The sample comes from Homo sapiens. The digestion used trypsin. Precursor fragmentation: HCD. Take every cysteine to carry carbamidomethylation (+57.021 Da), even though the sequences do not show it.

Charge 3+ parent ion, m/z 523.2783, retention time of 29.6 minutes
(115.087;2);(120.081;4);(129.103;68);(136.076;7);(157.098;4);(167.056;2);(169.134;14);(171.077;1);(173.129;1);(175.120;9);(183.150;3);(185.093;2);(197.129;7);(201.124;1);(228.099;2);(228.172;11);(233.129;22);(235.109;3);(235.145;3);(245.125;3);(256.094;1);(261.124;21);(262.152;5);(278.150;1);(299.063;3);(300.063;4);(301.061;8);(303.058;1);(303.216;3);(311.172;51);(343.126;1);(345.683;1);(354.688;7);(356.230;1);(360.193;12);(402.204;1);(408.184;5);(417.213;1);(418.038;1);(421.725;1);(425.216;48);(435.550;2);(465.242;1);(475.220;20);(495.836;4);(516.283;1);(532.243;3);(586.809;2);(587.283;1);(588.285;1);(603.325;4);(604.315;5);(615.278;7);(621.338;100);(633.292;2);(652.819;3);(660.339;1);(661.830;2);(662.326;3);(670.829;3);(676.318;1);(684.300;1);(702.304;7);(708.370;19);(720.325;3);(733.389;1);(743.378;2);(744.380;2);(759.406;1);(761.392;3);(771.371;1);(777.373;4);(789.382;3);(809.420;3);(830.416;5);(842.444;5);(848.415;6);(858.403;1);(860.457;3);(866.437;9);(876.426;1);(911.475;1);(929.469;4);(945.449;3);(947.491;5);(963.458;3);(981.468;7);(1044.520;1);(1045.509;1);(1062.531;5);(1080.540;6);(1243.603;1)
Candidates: {"VKPYVN(deam)GTSPVYSR": "98%"}
Modified residues: deamidation on N6
Formula: C71H110N18O22
Theoretical neutral mass: 1566.8042 Da
Precursor mass error: +5.6 ppm
Share of listed intensity explained: 69%
Protein: Inhibitor of Bruton tyrosine kinase (IBTK, Q9P2D0)
Residues: 1061-1074
Species: Homo sapiens
Precursor neutral mass: 1566.813 Da
Order not fixed by the main ion series: V1-K2, P10-V11
Assigned peaks: y5 (621.338); y5^2 (311.172); y3 (425.216); internal-PY-CO (233.129); internal-PY (261.124); internal-PYVN(deam) (475.220); y6 (708.370); internal-PV-CO (169.134); internal-PYV (360.193); b2 (228.172); y1 (175.120); y8 (866.437); immonium Y (136.076); y9 (981.468); internal-PV (197.129); y6^2 (354.688); y10 (1080.540); y2 (262.152); b8-H2O (842.444); y5-NH3 (604.315); b9 (947.491); y10-H2O (1062.531); y5-H2O (603.325); internal-SP-CO (157.098); b9-H2O (929.469); internal-PYVN(deam)G (532.243); y9-H2O (963.458); y7 (809.420); b8 (860.457); y2-NH3 (245.125); y12-H2O^2 M+1 (662.326); y12^2 (670.829); internal-PYVN(deam)GT (633.292); internal-SP (185.093); y12-H2O^2 (661.830); b8-H2O^2 (421.725); y6-H2O^2 (345.683); y11 (1243.603); b9-H2O^2 (465.242); b7 (759.406)